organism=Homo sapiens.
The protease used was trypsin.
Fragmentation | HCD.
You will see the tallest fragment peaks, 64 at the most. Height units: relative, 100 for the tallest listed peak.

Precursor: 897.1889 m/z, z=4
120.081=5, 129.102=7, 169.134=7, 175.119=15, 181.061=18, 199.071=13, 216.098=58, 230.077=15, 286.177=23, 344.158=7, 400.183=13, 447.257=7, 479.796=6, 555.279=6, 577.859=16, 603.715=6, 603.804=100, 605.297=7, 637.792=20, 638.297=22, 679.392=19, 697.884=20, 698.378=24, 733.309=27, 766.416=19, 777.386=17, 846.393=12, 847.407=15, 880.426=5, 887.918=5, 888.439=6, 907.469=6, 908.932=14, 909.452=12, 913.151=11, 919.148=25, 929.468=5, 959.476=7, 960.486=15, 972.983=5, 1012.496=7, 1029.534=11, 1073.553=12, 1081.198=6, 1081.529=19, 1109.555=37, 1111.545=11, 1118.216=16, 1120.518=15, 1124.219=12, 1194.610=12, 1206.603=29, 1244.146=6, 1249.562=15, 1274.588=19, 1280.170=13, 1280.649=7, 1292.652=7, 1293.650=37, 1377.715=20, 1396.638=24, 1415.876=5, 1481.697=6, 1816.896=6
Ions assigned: y1+ +R (175.119) | y5+ (679.392) | y6+ +S (766.416) | y8+ +DM (1012.496) | y9+ +P (1109.555) | y9++ (555.279) | y10+ +P (1206.603) | y10++ (603.804) | y11+ +S (1293.650) | y13+ +TS (1481.697) | y16+ +PHT (1816.896) | y16++ (908.932) | y17++ +K (972.983) | y18++ +L (1029.534) | y22++ (1244.146) | y25++ +PVA (1377.715) | y29+++ (1081.198) | b2+ +SQ (216.098) | b3+ +Q (344.158) | y7-NH3+ (880.426) | b2-NH3+ (199.071) | ND internal (230.077) | F immonium (120.081) | y29+++ M+1 (1081.529)
Shortlist:
1. SQQNDEEPVATSQLLKPHTTSSPPDMSPFFLR picked at isotope +1 - 0.80
2. SQQN[Deamidated]DEEPVATSQLLKPHTTSSPPDMSPFFLR - 0.10
From protein: E3 ubiquitin-protein ligase UBR4 (UBR4, Q5T4S7) | Position in protein: 3111-3142 | Precursor neutral mass: 3584.726 Da (M+1 peak)